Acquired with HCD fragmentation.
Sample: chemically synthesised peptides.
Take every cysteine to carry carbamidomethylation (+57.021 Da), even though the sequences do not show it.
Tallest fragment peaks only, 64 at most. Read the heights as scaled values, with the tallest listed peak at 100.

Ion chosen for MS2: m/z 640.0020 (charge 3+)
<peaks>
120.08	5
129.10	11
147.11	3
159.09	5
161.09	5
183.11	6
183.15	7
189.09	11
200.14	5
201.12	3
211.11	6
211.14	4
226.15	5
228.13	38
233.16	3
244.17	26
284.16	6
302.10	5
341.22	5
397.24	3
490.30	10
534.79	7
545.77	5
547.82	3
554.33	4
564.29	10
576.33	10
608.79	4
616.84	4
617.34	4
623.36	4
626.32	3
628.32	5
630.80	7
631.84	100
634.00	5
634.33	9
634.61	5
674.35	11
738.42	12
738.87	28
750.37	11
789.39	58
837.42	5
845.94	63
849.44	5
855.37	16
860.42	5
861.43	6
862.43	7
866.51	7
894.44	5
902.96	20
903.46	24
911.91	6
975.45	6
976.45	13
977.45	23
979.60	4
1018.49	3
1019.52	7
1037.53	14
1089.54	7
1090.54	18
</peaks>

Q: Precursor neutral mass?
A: 1916.984 Da = 3 × (m/z − 1.00728).

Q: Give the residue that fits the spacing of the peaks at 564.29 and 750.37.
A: For a gap of 186.08, the match is tryptophan (W), with residue mass 186.08.

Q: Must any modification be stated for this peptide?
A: None.

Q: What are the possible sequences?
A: LNLTEDRVQVWFQNR - secure, 99%

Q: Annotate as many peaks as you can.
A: imm. F at 120.08 | imm. W at 159.09 | a_2 at 200.14 | b_2-NH3 at 211.11 | b_2 at 228.13 | b_3 at 341.22 | y_4 at 564.29 | y_9(2+) at 616.84 | y_9(2+) iso1 at 617.34 | precursor-H2O(3+) at 634.00 | precursor-H2O(3+) iso1 at 634.33 | y_10(2+) at 674.35 | y_11(2+) at 738.87 | y_5 at 750.37 | y_12(2+) at 789.39 | y_13-NH3(2+) at 837.42 | y_13(2+) at 845.94 | y_6 at 849.44 | y_14-NH3(2+) at 894.44 | y_14(2+) at 902.96 | y_14(2+) iso1 at 903.46

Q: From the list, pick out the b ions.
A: b2 and b3.

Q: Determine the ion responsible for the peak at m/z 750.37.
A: Ion: y_5. m/z: 750.37. Corresponds to the last 5 residues (WFQNR), charge 1+.